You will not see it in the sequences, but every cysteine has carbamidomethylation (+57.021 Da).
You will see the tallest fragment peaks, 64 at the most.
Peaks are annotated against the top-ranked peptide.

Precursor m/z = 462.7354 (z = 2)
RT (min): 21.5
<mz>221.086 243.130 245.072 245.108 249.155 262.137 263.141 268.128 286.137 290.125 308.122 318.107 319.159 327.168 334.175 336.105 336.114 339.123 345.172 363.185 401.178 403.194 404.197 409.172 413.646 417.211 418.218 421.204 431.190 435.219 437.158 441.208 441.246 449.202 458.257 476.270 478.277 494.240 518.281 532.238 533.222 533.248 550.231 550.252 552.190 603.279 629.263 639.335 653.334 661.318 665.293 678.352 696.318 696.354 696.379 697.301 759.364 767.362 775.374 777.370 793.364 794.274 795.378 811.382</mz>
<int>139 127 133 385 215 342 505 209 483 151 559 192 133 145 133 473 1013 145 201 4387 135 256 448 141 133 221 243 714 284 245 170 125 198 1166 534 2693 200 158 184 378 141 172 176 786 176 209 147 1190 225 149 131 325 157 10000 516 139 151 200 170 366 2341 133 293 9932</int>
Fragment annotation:
- 262.14: y2 +DK
- 363.19: y3 +T
- 476.27: y4 +I
- 639.34: y5 +Y
- 696.35: y6 +G
- 811.38: y7 +D
- 286.14: b3 +LDG
- 449.20: b4 +Y
- 345.17: y3-H2O
- 458.26: y4-H2O
- 678.35: y6-H2O
- 793.36: y7-H2O
- 268.13: b3-H2O
- 431.19: b4-H2O
- 421.20: a4
- 334.18: internal GYI
Proposed peptide: LDGYITDK
How sure: 0.99
Other possibilities: none close
PTMs: none
Formula: C41H65N9O15
Mass error: -4.1 ppm
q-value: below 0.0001
Organism: Caulobacter vibrioides
Observed mass: 923.456 Da
Residues the ladder does not order: D7-K8

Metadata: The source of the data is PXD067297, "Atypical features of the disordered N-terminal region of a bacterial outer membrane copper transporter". The sample was prepared from Caulobacter vibrioides NA1000. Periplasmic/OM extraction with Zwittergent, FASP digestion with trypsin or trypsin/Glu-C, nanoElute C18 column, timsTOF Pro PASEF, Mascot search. Sample conditions: strain: NA1000; medium: PYE. Proteins were digested with trypsin. Recorded on timsTOF Pro.